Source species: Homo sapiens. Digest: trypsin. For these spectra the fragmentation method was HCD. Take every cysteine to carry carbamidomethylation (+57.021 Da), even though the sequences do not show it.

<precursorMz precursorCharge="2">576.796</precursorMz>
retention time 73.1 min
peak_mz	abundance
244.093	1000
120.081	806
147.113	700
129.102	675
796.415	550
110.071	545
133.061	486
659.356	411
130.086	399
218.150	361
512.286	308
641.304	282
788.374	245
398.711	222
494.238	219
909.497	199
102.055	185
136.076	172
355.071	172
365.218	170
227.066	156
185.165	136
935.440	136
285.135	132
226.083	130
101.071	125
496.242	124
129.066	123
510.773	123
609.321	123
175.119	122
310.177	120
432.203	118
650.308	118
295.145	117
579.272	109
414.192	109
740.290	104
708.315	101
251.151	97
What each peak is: 147.113 y1; 218.150 y2; 365.218 y3; 512.286 y4; 659.356 y5; 796.415 y6; 398.711 y6++; 909.497 y7; 244.093 b2; 494.238 b4; 641.304 b5; 788.374 b6; 935.440 b7; 129.102 y1-H2O; 130.086 y1-NH3; 510.773 y8-NH3++; 226.083 b2-H2O; 227.066 b2-NH3; 251.151 IH internal; 285.135 HF internal; 295.145 FF internal; 432.203 HFF internal; 579.272 HFFF internal; 101.071 imm(Q); 110.071 imm(H); 120.081 imm(F)
Call: DQIHFFFAK
How sure: 0.99
Modifications: none
Formula: C57H77N13O13
Calculated mass: 1151.5764 Da
Stretches of unproven order: D1-Q2